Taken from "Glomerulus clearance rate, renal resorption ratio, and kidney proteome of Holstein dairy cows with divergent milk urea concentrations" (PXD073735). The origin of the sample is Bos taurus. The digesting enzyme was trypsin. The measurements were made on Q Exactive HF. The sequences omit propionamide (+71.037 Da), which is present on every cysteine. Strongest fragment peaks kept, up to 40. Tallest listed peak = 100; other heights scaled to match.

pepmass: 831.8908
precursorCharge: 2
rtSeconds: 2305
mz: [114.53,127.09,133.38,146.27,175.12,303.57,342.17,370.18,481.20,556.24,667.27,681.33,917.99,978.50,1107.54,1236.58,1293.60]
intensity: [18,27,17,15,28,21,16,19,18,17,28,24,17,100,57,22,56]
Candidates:
1. GPSGAGEEPSLSQYQR - 0.90
Calculated mass: 1661.7645 Da; Mass error: +1.5 ppm; Explained intensity: 76%; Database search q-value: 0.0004; Source protein: Nucleoporin 88 (NUP88, F6R672); Position in protein: 86-101; Precursor neutral mass: 1661.767 Da; Order not shown by the fragments: G1-A5, P9-L11, S12-Q15
Ions assigned:
127.09: a2
175.12: y1
370.18: b5
556.24: b7
667.27: b8-H2O
681.33: y5
978.50: y8
1107.54: y9
1236.58: y10
1293.60: y11